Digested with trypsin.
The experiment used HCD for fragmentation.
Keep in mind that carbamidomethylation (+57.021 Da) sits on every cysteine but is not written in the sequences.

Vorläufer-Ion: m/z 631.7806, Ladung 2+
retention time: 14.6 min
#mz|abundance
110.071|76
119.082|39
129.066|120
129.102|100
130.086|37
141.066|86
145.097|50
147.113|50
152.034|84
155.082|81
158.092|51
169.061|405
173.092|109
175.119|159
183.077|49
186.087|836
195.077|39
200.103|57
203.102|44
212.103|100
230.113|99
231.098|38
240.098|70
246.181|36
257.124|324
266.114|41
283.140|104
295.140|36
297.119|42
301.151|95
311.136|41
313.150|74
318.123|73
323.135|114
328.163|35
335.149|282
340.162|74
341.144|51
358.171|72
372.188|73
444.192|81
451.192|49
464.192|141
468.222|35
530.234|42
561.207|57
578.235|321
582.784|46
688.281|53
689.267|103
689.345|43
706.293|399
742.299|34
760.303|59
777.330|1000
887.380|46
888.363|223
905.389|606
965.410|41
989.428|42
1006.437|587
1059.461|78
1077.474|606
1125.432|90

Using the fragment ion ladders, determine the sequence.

The precursor sits at m/z 631.7806 with charge 2+, so the neutral mass is 1261.547 Da.

y series, reading in from the C-terminus, initial value water plus a proton (19.018):
y1 175.119: +156.101 = R
y2 335.149: +160.030 = C(+57.02)
y3 464.192: +129.043 = E
y4 578.235: +114.043 = N
y5 706.293: +128.058 = Q
y6 777.330: +71.037 = A
y7 905.389: +128.059 = Q
y8 1006.437: +101.048 = T
y9 1077.474: +71.037 = A
From the last y ion up to MH+: 185.08 = a gap, perhaps A + N, or G + Q

b series, N-terminal end first, starting from the mass of a proton (1.007):
b2 186.087: +185.080 = a gap, perhaps A + N, or G + Q
b3 257.124: +71.037 = A
b4 358.171: +101.047 = T

From these steps alone: <185.080>ATQAQNECR.

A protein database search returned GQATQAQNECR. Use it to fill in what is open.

- GQ: calculated 185.080, observed 185.080
The whole peptide comes to 1261.547 Da, against 1261.547 measured.

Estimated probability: 0.99
Fragment annotation:
mz,ion
175.119,y1
335.149,y2
464.192,y3
578.235,y4
706.293,y5
777.330,y6
905.389,y7
1006.437,y8
1077.474,y9
186.087,b2
257.124,b3
358.171,b4
318.123,y2-NH3
561.207,y4-NH3
688.281,y5-H2O
689.267,y5-NH3
760.303,y6-NH3
887.380,y7-H2O
888.363,y7-NH3
444.192,y7-H2O++
1059.461,y9-H2O
530.234,y9-H2O++
169.061,b2-NH3
240.098,b3-NH3
340.162,b4-H2O
341.144,b4-NH3
468.222,b5-H2O
158.092,a2
145.097,AT-CO internal
155.082,AT-H2O internal
173.092,AT internal
200.103,QA internal
212.103,TQ-H2O internal
230.113,TQ internal
283.140,QAT-H2O internal
301.151,QAT internal
328.163,QAQ internal
372.188,ATQA internal